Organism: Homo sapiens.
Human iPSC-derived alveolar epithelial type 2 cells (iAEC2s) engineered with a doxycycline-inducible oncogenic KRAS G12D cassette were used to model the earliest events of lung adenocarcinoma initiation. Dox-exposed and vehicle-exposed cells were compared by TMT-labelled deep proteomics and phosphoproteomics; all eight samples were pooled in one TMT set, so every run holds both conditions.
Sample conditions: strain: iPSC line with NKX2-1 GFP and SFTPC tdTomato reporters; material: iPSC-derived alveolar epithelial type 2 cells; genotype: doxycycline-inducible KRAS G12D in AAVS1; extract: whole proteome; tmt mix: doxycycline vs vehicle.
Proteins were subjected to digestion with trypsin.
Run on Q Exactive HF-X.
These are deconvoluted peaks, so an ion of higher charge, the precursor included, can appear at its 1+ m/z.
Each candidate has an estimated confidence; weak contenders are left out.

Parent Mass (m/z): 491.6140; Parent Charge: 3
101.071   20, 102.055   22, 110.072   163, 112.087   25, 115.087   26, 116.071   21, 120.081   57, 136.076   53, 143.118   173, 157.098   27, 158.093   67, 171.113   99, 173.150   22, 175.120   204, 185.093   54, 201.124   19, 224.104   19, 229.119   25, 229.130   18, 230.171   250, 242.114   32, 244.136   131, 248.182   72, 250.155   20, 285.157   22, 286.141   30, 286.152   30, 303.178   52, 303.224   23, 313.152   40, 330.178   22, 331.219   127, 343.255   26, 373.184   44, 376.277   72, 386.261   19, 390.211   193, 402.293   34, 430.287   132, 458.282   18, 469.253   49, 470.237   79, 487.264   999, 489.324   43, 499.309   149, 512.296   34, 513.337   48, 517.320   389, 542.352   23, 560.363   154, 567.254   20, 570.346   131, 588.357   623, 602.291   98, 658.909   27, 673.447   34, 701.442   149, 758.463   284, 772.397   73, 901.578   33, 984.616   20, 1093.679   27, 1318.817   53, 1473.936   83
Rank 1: (+229.16)-TVSALGLDPSGAR
Chance of being right: 99%
Monoisotopic mass: 1471.8197 Da | Error: +0.3 ppm | Share of listed intensity explained: 83% | Cleavages seen: 11 of 12 | Organism: Homo sapiens | Precursor neutral mass: 1471.820 Da | Residues whose order the peaks leave open: G11-A12
What each peak is: immonium R-17 (112.087) | internal-LG-28 (143.118) | internal-PS-28 (157.098) | y1-17 (158.093) | internal-LG (171.113) | y1 (175.120) | internal-PS (185.093) | internal-LD-28 (201.124) | internal-PSG-18 (224.104) | internal-LD (229.119) | y2-17 (229.130) | intact tag (230.171) | internal-PSG (242.114) | y5(2+) (244.136) | internal-GLD (286.141) | y3-17 (286.152) | y3 (303.178) | a1 (303.224) | internal-PSGA (313.152) | b1 (331.219) | y4-17 (373.184) | y4 (390.211) | a2 (402.293) | b2 (430.287) | y5-18 (469.253) | y5-17 (470.237) | y5 (487.264) | a3 (489.324) | b3-18 (499.309) | b3 (517.320) | a4 (560.363) | b4-18 (570.346) | b4 (588.357) | y6 (602.291) | a5 (673.447) | b5 (701.442) | b6 (758.463) | y8 (772.397)